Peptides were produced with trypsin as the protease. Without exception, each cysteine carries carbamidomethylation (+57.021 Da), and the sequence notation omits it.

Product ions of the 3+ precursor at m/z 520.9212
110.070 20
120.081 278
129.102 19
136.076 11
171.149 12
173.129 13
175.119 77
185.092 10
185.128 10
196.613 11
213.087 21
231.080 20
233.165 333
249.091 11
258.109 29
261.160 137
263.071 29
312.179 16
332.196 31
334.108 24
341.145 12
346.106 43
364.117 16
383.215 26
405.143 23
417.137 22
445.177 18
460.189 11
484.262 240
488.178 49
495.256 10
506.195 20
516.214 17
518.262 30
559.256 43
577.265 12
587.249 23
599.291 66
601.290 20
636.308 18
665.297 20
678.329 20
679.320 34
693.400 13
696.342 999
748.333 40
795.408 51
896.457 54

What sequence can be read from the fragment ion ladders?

The precursor appears at m/z 520.9212 with charge 3+; its neutral mass is 1559.742 Da.

y series, C-terminal end first, starting from the mass of water plus a proton (19.018):
y1 175.119: +156.101 = R
y2 312.179: +137.060 = H
y3 383.215: +71.036 = A
y4 484.262: +101.047 = T
y5 599.291: +115.029 = D
y6 696.342: +97.051 = P
y7 795.408: +99.066 = V
y8 896.457: +101.049 = T
Mass difference, last y ion to MH+: 664.29 = residues not identified by this step

Start at 1.007 (a proton) and follow the b series from the N-terminus:
b2 261.160: +260.153 = tentatively F + L/I, order unknown
b3 332.196: +71.036 = A
b 518.262: +186.066 = tentatively W, or A + D, or E + G, order unknown
b 665.297: +147.035 = M(+15.99)

That gives [260.153]A[186.066]M(+15.99)TVPDTAHR; these steps do not settle the rest.

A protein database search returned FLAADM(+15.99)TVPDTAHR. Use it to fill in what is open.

260.153 = FL (calculated 260.152)
186.066 = AD (calculated 186.064)
The whole peptide comes to 1559.740 Da, against 1559.742 measured.

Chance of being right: 0.99
Fragment matches:
imm(H): 110.070
imm(F): 120.081
y1: 175.119
int(PD-28): 185.092
int(LA): 185.128
int(PD): 213.087
int(M(+15.99)T-18): 231.080
a2: 233.165
int(M(+15.99)T): 249.091
int(AAD): 258.109
b2: 261.160
int(DM(+15.99)): 263.071
y2: 312.179
b3: 332.196
int(ADM(+15.99)): 334.108
int(DM(+15.99)T-18): 346.106
int(DM(+15.99)T): 364.117
y3: 383.215
int(AADM(+15.99)): 405.143
y4: 484.262
b5: 518.262
y5: 599.291
b6: 665.297
y6-18: 678.329
y6-17: 679.320
y6: 696.342
b7-18: 748.333
y7: 795.408
y8: 896.457